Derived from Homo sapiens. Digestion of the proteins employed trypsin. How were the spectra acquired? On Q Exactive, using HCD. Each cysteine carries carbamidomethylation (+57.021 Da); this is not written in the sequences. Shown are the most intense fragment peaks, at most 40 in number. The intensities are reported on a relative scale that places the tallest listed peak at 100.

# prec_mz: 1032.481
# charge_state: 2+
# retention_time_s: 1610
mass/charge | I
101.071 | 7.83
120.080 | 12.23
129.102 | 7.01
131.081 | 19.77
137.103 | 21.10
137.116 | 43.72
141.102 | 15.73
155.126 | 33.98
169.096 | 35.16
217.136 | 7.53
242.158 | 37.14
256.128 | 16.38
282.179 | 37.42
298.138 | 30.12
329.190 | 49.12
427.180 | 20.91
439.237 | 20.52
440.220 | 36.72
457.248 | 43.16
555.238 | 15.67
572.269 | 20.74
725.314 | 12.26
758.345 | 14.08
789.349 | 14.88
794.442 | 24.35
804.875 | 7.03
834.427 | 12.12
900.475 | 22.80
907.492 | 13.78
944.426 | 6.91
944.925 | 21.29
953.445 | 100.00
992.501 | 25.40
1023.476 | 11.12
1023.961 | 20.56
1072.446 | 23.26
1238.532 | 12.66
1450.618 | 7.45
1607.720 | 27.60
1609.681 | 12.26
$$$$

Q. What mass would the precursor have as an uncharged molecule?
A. Applying (m/z − 1.00728) × 2 yields 2062.947 Da.

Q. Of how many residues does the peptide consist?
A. Residue count: 18.

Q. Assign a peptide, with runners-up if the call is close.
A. SAPAEEQLR[Label:13C(6)15N(4)]GPCWDQSSK[Label:13C(6)15N(2)], probability 99%

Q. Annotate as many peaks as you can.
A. {"imm(Q)": 101.07, "a2": 131.08, "y1-H2O": 137.12, "int. AP-CO": 141.10, "y1": 155.13, "int. AP": 169.10, "y2": 242.16, "b3": 256.13, "int. PAE": 298.14, "y3": 329.19, "int. PAEE": 427.18, "y4-H2O": 439.24, "y4-NH3": 440.22, "y4": 457.25, "int. PAEEQ": 555.24, "y5": 572.27, "y6": 758.35, "y13 2+": 804.88, "y16-H2O 2+": 944.43, "y16-NH3 2+": 944.93, "y16 2+": 953.45, "b9": 992.50, "prec-H2O 2+": 1023.48, "prec-NH3 2+": 1023.96, "y9": 1072.45, "b14": 1607.72}

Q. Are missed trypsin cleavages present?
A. No.

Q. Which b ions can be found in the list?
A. b3, b9 and b14.

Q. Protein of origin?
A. PIN2/TERF1-interacting telomerase inhibitor 1 (PINX1, Q96BK5), residues 254 to 271.